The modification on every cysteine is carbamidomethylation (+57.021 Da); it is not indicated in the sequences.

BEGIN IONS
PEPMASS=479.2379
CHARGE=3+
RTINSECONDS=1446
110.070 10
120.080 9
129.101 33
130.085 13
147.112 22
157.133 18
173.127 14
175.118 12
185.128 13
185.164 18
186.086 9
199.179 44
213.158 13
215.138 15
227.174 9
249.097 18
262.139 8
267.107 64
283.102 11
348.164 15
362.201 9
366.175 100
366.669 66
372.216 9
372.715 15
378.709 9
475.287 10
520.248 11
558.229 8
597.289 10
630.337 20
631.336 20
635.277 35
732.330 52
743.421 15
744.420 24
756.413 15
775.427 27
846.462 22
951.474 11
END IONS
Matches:
* IEGNAGEKVEFDK (confidence 90%)
Theoretical neutral mass: 1434.6991 Da; Error: -5.0 ppm; Share of listed intensity explained: 16%; Bonds covered: 4 of 12
Matched peaks: immonium F at 120.080, y1-H2O at 129.101, y1-NH3 at 130.085, y1 at 147.112, a2 at 215.138, y2 at 262.139, y4-H2O at 520.248, y11++ at 597.289, y8 at 951.474

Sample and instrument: Digestion enzyme: trypsin. Fragmentation: HCD; instrument: Orbitrap Exploris 480.